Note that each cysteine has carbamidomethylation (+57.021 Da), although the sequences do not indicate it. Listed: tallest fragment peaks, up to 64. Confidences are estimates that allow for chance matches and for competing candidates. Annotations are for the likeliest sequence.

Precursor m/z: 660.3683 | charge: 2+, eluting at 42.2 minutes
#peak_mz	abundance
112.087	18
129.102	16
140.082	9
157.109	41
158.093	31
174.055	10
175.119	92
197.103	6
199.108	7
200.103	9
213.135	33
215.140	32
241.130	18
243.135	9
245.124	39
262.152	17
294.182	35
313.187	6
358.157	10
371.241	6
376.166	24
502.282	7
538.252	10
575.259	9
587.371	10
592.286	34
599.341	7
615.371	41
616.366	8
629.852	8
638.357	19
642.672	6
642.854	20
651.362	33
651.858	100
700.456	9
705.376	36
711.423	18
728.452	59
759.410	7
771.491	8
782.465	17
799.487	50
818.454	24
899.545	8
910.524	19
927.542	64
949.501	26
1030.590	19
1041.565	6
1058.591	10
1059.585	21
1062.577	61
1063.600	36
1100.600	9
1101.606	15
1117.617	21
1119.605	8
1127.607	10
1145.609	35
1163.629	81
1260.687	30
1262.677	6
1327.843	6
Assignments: 175.119 = y1 +R | 262.152 = y2 +S | 592.286 = y5 +AQM | 705.376 = y6 +L | 818.454 = y7 +L | 949.501 = y8 +M | 1062.577 = y9 +L | 1163.629 = y10 +T | 371.241 = b3 +RTL | 502.282 = b4 +M | 615.371 = b5 +L | 728.452 = b6 +L | 799.487 = b7 +A | 927.542 = b8 +Q | 1058.591 = b9 +M | 1145.609 = b10 +S | 157.109 = y1-H2O | 158.093 = y1-NH3 | 245.124 = y2-NH3 | 376.166 = y3-NH3 | 575.259 = y5-NH3 | 241.130 = b2-NH3 | 711.423 = b6-NH3 | 782.465 = b7-NH3 | 910.524 = b8-NH3 | 1041.565 = b9-NH3 | 1127.607 = b10-H2O | 587.371 = a5 | 700.456 = a6 | 771.491 = a7 | 1030.590 = a9 | 1117.617 = a10 | 651.362 = parent-H2O++ | 651.858 = parent-NH3++ | 200.103 = internal AQ | 215.140 = internal TL | 313.187 = internal LAQ | 112.087 = immonium R-NH3
Assignment: RTLMLLAQMSR
Reliability: very high
PTMs: none
Formula: C55H102N18O15S2
Monoisotopic mass: 1318.7213 Da
Precursor error: +0.5 ppm
Share of listed intensity explained: 76%
Source protein: Interferon alpha-1/13 (IFNA1, P01562)
Position in protein: 36-46
Species: Homo sapiens
Stretches of unproven order: none

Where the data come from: The biological source of the sample is Homo sapiens. Digestion protease: trypsin. Precursors were fragmented using HCD.